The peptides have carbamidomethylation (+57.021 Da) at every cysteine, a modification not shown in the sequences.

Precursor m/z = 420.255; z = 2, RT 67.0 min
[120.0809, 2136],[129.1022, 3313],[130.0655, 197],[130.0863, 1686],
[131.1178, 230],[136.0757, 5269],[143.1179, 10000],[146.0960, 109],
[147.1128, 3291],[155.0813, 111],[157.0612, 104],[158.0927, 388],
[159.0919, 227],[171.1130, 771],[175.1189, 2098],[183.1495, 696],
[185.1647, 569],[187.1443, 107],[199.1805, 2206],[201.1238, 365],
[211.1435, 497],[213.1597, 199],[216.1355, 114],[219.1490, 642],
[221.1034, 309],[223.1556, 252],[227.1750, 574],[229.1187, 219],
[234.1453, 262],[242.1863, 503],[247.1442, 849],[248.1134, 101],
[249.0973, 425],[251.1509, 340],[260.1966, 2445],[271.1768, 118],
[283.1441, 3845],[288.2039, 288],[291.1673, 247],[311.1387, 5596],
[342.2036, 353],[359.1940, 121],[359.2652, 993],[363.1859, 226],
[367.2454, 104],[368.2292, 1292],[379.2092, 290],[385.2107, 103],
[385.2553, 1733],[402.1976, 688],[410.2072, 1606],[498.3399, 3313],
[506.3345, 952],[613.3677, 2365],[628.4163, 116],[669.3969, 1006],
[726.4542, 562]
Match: GIYFVLK - 98%
Mods: none
Elemental formula: C43H66N8O9
Organism: Treponema denticola
Order not shown by the fragments: G1-I2
Assigned peaks:
imm F	120.0809
y1-H2O+	129.1022
y1-NH3+	130.0863
imm Y	136.0757
a2+	143.1179
y1+	147.1128
b2+	171.1130
internal-VL-CO	185.1647
internal-VL	213.1597
internal-FV-CO	219.1490
y2-H2O+	242.1863
internal-FV	247.1442
y2+	260.1966
internal-YF-CO	283.1441
internal-YF	311.1387
y3+	359.2652
internal-YFV	410.2072
y4+	506.3345
y5+	669.3969

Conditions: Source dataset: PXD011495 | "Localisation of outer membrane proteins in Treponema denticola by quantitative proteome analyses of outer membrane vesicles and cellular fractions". Source species: Treponema denticola ATCC 35405. Recorded for this sample: strain: ATCC 35405. Digestion: trypsin. Acquisition instrument: Q Exactive.